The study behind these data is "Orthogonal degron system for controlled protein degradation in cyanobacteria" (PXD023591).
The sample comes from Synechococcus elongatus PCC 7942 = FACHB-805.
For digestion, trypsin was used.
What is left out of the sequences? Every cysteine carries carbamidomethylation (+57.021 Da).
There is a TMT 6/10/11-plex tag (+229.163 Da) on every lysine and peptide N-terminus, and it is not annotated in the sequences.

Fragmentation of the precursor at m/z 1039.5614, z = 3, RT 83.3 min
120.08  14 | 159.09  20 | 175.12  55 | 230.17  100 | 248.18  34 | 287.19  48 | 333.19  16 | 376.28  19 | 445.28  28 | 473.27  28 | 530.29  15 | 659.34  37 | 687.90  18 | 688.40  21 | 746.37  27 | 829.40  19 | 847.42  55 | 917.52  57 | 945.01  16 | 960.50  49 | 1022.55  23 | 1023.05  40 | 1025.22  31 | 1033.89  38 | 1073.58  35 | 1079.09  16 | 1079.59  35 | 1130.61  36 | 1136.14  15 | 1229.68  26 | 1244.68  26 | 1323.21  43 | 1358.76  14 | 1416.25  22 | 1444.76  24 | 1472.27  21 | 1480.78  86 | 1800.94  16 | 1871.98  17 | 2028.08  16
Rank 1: GWGESTIIGVAGAGQEISTRPFQLVTGR
How sure: 99%
Mods: only the fixed ones
Elemental formula: C135[13C]4H223N38[15N]O42
Share of listed intensity explained: 70%
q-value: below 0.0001
Neutral mass: 3115.662 Da
Residues the ladder does not order: A11-E16, I17-R20, P21-V25, T26-G27
Ions assigned: 120.08 (immonium F) | 159.09 (immonium W) | 175.12 (y1) | 230.17 (intact tag) | 287.19 (b1) | 333.19 (y3) | 445.28 (a2) | 473.27 (b2) | 530.29 (b3) | 659.34 (b4) | 687.90 (y12(2+)) | 688.40 (y12(2+)+i) | 746.37 (b5) | 829.40 (b6-18) | 847.42 (b6) | 917.52 (y8) | 960.50 (b7) | 1022.55 (y20(2+)) | 1023.05 (y20(2+)+i) | 1033.89 (parent-17(3+)) | 1073.58 (b8) | 1079.09 (y21(2+)) | 1079.59 (y21(2+)+i) | 1130.61 (b9) | 1229.68 (b10) | 1244.68 (y11-17)